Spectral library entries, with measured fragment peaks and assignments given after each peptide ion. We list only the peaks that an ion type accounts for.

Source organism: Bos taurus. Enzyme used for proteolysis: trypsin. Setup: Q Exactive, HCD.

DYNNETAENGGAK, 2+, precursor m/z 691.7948
147.11 ... 494 (y1)
201.10 ... 349 (NN-CO internal)
229.09 ... 1709 (NN internal)
251.10 ... 10000 (a2)
275.17 ... 837 (y3)
278.11 ... 707 (YN internal)
279.10 ... 2959 (b2)
332.19 ... 2336 (y4)
358.14 ... 983 (NNE internal)
375.13 ... 695 (b3-H2O)
393.14 ... 962 (b3)
429.21 ... 354 (y5-NH3)
446.23 ... 1477 (y5)
507.18 ... 964 (b4)
558.25 ... 388 (y6-NH3)
575.28 ... 2216 (y6)
619.20 ... 1403 (b5-NH3)
636.23 ... 1494 (b5)
646.31 ... 4290 (y7)
720.24 ... 444 (b6-NH3)
729.35 ... 666 (y8-H2O)
730.34 ... 522 (y8-NH3)
747.36 ... 7354 (y8)
858.39 ... 916 (y9-H2O)
859.39 ... 803 (y9-NH3)
876.41 ... 2371 (y9)
973.43 ... 659 (y10-NH3)
990.46 ... 2253 (y10)
1087.47 ... 1436 (y11-NH3)
1104.49 ... 1111 (y11)
Confidence in the match: 0.99

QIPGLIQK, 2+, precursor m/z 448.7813
147.11 ... 2089 (y1)
214.15 ... 6836 (a2)
224.14 ... 1654 (b2-H2O)
242.15 ... 1138 (b2)
257.16 ... 513 (y2-H2O)
258.15 ... 877 (y2-NH3)
268.16 ... 1580 (IPG internal)
275.17 ... 1287 (y2)
328.21 ... 5469 (y6 2+)
379.20 ... 397 (b4-NH3)
381.25 ... 1060 (IPGL internal)
388.25 ... 714 (y3)
439.78 ... 843 (prec-H2O 2+)
501.34 ... 640 (y4)
509.31 ... 578 (b5)
558.36 ... 1312 (y5)
655.41 ... 10000 (y6)
Confidence in the match: 0.99